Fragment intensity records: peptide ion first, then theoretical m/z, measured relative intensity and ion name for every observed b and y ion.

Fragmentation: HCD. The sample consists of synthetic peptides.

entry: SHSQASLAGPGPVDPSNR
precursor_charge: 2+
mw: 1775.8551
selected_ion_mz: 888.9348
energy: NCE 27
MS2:
175.119/2 (y1)
225.098/35 (b2)
312.130/9 (b3)
376.194/2 (y3)
440.189/9 (b4)
473.247/100 (y4)
511.226/20 (b5)
588.274/11 (y5)
598.258/9 (b6)
711.342/16 (b7)
776.889/4 (y16++)
782.379/40 (b8)
784.395/7 (y7)
839.401/26 (b9)
841.416/5 (y8)
845.419/5 (y17++)
936.453/2 (b10)
938.469/33 (y9)
993.475/5 (b11)
995.490/57 (y10)
1066.528/39 (y11)
1179.612/7 (y12)
1189.596/7 (b13)
1266.644/21 (y13)
1304.623/39 (b14)
1337.681/11 (y14)
1465.739/9 (y15)
1552.771/21 (y16)

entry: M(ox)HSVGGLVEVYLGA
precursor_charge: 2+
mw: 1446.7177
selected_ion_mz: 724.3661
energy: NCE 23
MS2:
147.076/3 (y2)
260.160/24 (y3)
399.202/3 (b8++)
423.224/18 (y4)
463.724/26 (b9++)
513.258/100 (b10++)
522.292/5 (y5)
594.790/97 (b11++)
651.332/38 (b12++)
651.335/38 (y6)
679.842/20 (b13++)
698.329/5 (b7)
797.397/13 (b8)
926.440/28 (b9)
1025.508/68 (b10)
1188.572/58 (b11)
1301.656/3 (b12)

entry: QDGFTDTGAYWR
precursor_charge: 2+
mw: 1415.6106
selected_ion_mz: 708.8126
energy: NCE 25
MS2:
175.119/13 (y1)
244.093/33 (b2)
301.114/18 (b3)
361.198/24 (y2)
377.188/1 (y6++)
448.183/13 (b4)
485.225/4 (y8++)
524.262/28 (y3)
549.230/5 (b5)
558.759/2 (y9++)
587.270/1 (y10++)
595.299/10 (y4)
644.783/1 (y11++)
652.320/57 (y5)
664.257/5 (b6)
753.368/62 (y6)
765.305/2 (b7)
822.326/1 (b8)
868.395/72 (y7)
893.364/2 (b9)
969.442/100 (y8)
1116.511/13 (y9)
1173.532/40 (y10)
1288.559/12 (y11)